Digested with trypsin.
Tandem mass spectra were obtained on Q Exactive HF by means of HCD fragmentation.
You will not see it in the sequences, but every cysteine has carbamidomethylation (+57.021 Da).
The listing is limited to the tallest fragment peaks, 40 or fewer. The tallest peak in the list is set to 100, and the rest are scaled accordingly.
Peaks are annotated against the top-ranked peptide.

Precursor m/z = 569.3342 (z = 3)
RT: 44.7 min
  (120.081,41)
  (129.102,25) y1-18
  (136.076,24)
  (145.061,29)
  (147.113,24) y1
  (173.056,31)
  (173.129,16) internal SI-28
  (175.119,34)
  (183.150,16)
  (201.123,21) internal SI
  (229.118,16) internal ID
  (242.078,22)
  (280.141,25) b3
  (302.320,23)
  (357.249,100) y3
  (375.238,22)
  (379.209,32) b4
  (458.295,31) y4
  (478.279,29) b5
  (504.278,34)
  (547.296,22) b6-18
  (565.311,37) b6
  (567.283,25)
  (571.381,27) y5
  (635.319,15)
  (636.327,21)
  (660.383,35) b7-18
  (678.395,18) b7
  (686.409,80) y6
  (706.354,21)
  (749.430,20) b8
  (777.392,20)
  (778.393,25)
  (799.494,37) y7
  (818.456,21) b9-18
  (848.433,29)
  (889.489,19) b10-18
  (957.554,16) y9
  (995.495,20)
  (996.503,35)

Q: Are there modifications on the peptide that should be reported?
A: No, there is none to report.

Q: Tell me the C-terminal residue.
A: It is lysine (K).

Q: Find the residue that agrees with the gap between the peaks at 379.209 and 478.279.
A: The peaks are 99.070 apart, matching valine (V) with residue mass 99.068.

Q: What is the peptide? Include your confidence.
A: AAHVVSIASAIDITPLK - near certain
Another precursor seems to contribute: DGSTPLHFAAAMESLR (3+), giving b2 173.056, y1 175.119, y3 375.238, y4 504.278, y5 635.319, y6 706.354, y7 777.392, y8 848.433, y9 995.495